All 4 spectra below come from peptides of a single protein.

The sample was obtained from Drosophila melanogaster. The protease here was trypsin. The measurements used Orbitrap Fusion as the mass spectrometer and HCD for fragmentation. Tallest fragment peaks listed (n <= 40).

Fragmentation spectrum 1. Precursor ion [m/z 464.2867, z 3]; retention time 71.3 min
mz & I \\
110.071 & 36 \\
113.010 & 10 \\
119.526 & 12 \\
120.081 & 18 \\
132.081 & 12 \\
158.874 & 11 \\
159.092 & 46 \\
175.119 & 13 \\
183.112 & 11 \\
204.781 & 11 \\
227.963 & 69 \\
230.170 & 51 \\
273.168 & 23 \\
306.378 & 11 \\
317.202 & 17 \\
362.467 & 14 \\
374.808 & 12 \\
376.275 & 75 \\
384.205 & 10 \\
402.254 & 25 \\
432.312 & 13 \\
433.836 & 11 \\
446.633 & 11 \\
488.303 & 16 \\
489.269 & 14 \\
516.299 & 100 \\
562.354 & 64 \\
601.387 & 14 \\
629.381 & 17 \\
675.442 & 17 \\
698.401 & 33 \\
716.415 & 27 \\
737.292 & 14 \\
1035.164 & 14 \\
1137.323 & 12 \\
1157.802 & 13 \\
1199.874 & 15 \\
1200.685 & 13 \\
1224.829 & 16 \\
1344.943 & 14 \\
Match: [+229.1629]-TANLSLWK[+229.1629]
Reliability: 99%
Annotation: 159.092 -> imm(W) | 230.170 -> tag ion | 273.168 -> y2-NH3++ | 376.275 -> y1 | 402.254 -> b2 | 488.303 -> a3 | 516.299 -> b3 | 562.354 -> y2 | 601.387 -> a4 | 629.381 -> b4 | 675.442 -> y3 | 698.401 -> b5-H2O | 716.415 -> b5

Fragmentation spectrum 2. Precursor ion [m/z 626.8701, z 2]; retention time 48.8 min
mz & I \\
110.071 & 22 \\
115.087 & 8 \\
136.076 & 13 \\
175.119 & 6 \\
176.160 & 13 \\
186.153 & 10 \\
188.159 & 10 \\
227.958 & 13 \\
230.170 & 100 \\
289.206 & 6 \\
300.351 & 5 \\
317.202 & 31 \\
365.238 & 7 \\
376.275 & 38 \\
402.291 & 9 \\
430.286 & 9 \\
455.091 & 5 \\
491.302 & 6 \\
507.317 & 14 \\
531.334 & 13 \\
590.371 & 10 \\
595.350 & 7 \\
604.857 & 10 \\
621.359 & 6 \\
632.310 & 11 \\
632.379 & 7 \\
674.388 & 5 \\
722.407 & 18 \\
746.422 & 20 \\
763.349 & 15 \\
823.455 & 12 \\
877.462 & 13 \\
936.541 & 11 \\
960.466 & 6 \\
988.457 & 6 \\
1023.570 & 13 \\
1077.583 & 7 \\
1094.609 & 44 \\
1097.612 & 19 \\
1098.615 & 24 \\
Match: [+229.1629]-SLTTNMK[+229.1629]
Reliability: 99%
Annotation: 230.170 -> tag ion | 289.206 -> a1 | 317.202 -> b1 | 376.275 -> y1 | 402.291 -> a2 | 430.286 -> b2 | 507.317 -> y2 | 531.334 -> b3 | 621.359 -> y3 | 632.379 -> b4 | 722.407 -> y4 | 746.422 -> b5 | 823.455 -> y5 | 877.462 -> b6 | 936.541 -> y6

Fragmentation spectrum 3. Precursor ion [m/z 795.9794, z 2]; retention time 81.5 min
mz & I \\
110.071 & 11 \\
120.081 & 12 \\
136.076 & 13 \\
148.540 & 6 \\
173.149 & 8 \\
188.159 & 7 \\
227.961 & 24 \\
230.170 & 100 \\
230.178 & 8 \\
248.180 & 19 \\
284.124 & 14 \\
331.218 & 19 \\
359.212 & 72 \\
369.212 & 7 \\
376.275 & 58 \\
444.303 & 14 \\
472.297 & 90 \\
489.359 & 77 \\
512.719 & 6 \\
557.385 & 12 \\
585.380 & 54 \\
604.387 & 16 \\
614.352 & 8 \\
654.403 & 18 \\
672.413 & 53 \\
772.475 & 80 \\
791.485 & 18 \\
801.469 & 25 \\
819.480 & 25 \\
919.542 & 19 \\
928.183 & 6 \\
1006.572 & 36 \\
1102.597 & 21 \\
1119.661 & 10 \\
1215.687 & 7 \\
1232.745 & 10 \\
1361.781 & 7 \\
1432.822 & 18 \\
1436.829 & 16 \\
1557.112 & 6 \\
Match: [+229.1629]-ELISFPADLK[+229.1629]
Reliability: 99%
Annotation: 120.081 -> imm(F) | 230.170 -> tag ion | 284.124 -> internal PAD | 331.218 -> a1 | 359.212 -> b1 | 376.275 -> y1 | 444.303 -> a2 | 472.297 -> b2 | 489.359 -> y2 | 557.385 -> a3 | 585.380 -> b3 | 604.387 -> y3 | 654.403 -> b4-H2O | 672.413 -> b4 | 772.475 -> y5 | 791.485 -> a5 | 801.469 -> b5-H2O | 819.480 -> b5 | 919.542 -> y6 | 1006.572 -> y7 | 1102.597 -> b8 | 1119.661 -> y8 | 1215.687 -> b9 | 1232.745 -> y9

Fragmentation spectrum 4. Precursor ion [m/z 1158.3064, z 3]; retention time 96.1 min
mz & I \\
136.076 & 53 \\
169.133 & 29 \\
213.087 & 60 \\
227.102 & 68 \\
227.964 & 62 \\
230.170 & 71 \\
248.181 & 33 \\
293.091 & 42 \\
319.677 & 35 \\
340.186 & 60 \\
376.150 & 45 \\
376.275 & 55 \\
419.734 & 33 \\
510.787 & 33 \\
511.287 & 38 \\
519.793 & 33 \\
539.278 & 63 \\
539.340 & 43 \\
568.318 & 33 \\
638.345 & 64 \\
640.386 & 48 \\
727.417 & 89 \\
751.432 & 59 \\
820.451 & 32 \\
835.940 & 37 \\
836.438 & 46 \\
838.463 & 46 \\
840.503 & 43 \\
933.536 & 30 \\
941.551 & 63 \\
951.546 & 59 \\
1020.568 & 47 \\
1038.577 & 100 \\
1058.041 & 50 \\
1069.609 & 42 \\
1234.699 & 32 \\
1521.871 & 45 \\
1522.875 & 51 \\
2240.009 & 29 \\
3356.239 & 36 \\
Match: [+229.1629]-DGHVLSLSPVGTPDYIAPELLQTISTYK[+229.1629]
Reliability: 99%
Annotation: 136.076 -> imm(Y) | 213.087 -> internal PD | 227.102 -> internal PE | 230.170 -> tag ion | 319.677 -> b4++ | 340.186 -> internal PEL | 376.150 -> internal PDY | 376.275 -> y1 | 419.734 -> b6++ | 510.787 -> b8-H2O++ | 511.287 -> a3 | 519.793 -> b8++ | 539.278 -> b3 | 539.340 -> y2 | 568.318 -> b9++ | 638.345 -> b4 | 640.386 -> y3 | 727.417 -> y4 | 751.432 -> b5 | 820.451 -> b6-H2O | 838.463 -> b6 | 840.503 -> y5 | 933.536 -> b7-H2O | 941.551 -> y6 | 951.546 -> b7 | 1020.568 -> b8-H2O | 1038.577 -> b8 | 1069.609 -> y7 | 1234.699 -> b10 | 1521.871 -> y11 | 1522.875 -> y11 M+1

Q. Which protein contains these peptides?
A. non-specific serine/threonine protein kinase (sti, M9PI41).